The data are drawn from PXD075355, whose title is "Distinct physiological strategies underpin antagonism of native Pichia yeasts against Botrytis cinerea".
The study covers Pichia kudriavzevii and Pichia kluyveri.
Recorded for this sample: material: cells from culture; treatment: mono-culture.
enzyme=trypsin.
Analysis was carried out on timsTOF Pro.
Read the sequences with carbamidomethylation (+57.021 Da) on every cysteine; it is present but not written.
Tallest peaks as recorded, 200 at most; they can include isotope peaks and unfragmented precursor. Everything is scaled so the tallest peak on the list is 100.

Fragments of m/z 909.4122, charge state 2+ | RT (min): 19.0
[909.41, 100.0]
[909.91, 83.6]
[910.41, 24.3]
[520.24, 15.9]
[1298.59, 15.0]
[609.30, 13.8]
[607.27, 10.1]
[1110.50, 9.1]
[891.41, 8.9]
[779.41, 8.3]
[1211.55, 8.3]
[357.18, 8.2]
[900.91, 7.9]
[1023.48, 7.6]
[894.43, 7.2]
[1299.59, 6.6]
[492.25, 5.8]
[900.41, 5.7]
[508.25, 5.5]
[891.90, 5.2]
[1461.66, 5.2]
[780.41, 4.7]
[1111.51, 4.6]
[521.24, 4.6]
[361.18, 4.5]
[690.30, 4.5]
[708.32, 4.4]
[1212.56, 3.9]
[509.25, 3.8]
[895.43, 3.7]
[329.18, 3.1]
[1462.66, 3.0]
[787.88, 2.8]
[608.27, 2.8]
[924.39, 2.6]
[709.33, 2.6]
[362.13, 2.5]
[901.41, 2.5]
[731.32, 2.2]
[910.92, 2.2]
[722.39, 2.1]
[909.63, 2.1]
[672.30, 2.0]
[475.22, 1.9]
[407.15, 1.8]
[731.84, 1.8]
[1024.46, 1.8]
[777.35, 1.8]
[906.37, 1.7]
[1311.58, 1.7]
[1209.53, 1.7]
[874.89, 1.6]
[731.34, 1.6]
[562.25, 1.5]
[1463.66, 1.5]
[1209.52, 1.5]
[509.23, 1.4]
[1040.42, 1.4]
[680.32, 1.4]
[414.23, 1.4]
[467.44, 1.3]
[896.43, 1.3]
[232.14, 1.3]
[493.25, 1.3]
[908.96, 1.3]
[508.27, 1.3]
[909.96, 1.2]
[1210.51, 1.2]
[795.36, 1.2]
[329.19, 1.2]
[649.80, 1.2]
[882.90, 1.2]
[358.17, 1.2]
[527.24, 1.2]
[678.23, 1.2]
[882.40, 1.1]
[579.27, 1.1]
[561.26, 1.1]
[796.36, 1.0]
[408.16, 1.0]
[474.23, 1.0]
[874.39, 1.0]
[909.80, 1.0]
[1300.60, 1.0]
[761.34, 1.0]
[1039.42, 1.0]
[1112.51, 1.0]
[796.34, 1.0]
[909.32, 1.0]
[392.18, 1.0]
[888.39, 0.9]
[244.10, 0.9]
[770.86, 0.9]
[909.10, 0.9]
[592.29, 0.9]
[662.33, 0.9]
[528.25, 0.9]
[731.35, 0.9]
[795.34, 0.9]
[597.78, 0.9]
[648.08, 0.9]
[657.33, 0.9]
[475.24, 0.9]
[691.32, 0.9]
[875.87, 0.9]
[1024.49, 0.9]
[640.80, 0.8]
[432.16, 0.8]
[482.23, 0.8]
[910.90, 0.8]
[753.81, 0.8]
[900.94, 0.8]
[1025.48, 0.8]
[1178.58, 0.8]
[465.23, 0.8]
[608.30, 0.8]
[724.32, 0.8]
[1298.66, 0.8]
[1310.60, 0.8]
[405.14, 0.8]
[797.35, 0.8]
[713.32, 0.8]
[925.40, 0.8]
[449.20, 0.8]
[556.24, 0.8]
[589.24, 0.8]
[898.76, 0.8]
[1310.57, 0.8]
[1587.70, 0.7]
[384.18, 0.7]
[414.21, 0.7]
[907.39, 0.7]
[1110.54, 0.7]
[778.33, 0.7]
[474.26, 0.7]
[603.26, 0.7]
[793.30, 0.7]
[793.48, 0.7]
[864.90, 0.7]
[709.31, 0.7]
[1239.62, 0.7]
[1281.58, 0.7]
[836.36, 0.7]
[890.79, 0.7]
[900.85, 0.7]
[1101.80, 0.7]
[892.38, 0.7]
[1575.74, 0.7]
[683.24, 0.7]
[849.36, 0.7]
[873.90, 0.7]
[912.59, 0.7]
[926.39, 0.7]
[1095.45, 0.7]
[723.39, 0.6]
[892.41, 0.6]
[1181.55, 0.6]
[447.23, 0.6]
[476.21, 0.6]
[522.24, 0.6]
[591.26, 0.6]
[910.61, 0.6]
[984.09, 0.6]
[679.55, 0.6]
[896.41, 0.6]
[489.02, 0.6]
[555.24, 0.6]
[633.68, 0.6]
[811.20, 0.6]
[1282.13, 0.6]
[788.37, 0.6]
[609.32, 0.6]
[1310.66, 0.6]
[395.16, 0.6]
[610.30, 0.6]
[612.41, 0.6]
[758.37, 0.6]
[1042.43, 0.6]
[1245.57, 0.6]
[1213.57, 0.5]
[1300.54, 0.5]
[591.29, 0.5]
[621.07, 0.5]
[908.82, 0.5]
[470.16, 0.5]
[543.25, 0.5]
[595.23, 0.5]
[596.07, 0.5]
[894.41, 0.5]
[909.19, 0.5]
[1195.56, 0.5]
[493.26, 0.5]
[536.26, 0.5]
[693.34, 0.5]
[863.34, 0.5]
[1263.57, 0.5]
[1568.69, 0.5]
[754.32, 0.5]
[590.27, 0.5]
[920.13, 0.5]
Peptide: AGDIYSTSEDGLTFEGR
Est. probability: 0.99
Modified residues: none
Elemental formula: C77H116N20O31
Monoisotopic mass: 1816.8115 Da
Precursor mass error: -0.9 ppm
Backbone bonds with an ion: 14 of 16
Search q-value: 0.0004
Protein's organism: Pichia kluyveri
Precursor neutral mass: 1816.810 Da
Order not shown by the fragments: G2-D3, G16-R17
Labelled peaks:
ion	m/z
y2	232.14
b4	357.18
y3	361.18
internal DIY	392.18
internal IYST	465.23
a5	492.25
a5 13C	493.25
y4	508.25
y4 13C	509.25
b5	520.24
b5 13C	521.24
y5-H2O	591.29
y11-NH3++	597.78
b6	607.27
b6 13C	608.27
y5	609.30
y5 13C	610.30
y12-H2O++	640.80
y12++	649.80
a7	680.32
b7-H2O	690.30
b7	708.32
b7 13C	709.33
y6	722.39
y6 13C	723.39
y13++	731.34
y13++ 13C	731.84
b8-H2O	777.35
y7	779.41
y7 13C	780.41
y14++	787.88
y14++ 13C	788.37
b8	795.34
y16-H2O++	864.90
y16++	873.90
y8	894.43
y8 13C	895.43
y8 13C2	896.43
prec-H2O++	900.41
prec-NH3++	900.91
prec-NH3++ 13C	901.41
b9-H2O	906.37
prec++	909.41
prec++ 13C	909.91
prec++ 13C2	910.41
prec++ 13C3	910.92
b9	924.39
b9 13C	925.40
y9	1023.48
y9 13C	1024.49
y9 13C2	1025.48
b10	1039.42
y10	1110.50
y10 13C	1111.51
b12	1209.53
y11	1211.55
y11 13C	1212.56
y11 13C2	1213.57
y12-NH3	1281.58
y12	1298.59
y12 13C	1299.59
y12 13C2	1300.60
b13	1310.57
y13	1461.66
y13 13C	1462.66
y13 13C2	1463.66
b15-H2O	1568.69